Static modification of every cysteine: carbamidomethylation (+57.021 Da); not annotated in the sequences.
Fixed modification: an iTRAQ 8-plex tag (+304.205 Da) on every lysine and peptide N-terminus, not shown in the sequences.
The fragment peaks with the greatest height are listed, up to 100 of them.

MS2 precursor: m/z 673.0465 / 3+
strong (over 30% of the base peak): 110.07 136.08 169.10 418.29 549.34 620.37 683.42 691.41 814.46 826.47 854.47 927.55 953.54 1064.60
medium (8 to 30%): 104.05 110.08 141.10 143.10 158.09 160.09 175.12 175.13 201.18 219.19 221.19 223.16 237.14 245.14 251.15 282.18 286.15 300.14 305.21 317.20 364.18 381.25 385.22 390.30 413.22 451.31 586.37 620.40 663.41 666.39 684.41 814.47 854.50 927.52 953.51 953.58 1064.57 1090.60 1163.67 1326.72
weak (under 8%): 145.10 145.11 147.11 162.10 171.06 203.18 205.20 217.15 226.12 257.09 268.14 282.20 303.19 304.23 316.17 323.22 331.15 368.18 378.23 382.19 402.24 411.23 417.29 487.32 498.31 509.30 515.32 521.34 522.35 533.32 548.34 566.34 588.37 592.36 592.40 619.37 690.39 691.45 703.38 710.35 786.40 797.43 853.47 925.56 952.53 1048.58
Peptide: LMAAYVHLMPALVQR (prob. 99%)
Mods: only the fixed ones; Error: -7.1 ppm; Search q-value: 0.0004; Precursor neutral mass: 2016.118 Da
Matched peaks: immonium M = 104.05, immonium H = 110.07, immonium Y = 136.08, y1-NH3 = 158.09, PA internal = 169.10, y1 = 175.12, HL internal = 251.15, PAL internal = 282.18, y2-NH3 = 286.15, cleaved tag = 305.21, HLM internal = 382.19, y3-NH3 = 385.22, a1 = 390.30, y3 = 402.24, LMPA internal = 413.22, b1 = 418.29, y4-NH3 = 498.31, PALVQ internal = 509.30, y4 = 515.32, a2 = 521.34, b2 = 549.34, y5 = 586.37, b3 = 620.37, y6-NH3 = 666.39, y6 = 683.42, b4 = 691.41, y7-NH3 = 797.43, y7 = 814.46, a5 = 826.47, b5 = 854.47, y8 = 927.55, b6 = 953.54, y9 = 1064.60, b7 = 1090.60, y10 = 1163.67, y11 = 1326.72

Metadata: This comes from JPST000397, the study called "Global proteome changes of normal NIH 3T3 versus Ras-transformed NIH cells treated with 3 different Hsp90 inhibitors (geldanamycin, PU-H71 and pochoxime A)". Species of origin: Mus musculus. Experimental condition: material: cultured fibroblast cells; time: 24 h treatment; medium: DMEM with 10% fetal bovine serum; mixed in run: normal NIH-3T3 and Ras-transformed NIH-3T3 cells treated with vehicle (DMSO), geldanamycin, PU-H71 or pochoxime A. The proteins underwent trypsin digestion. Spectrometer: TripleTOF 5600.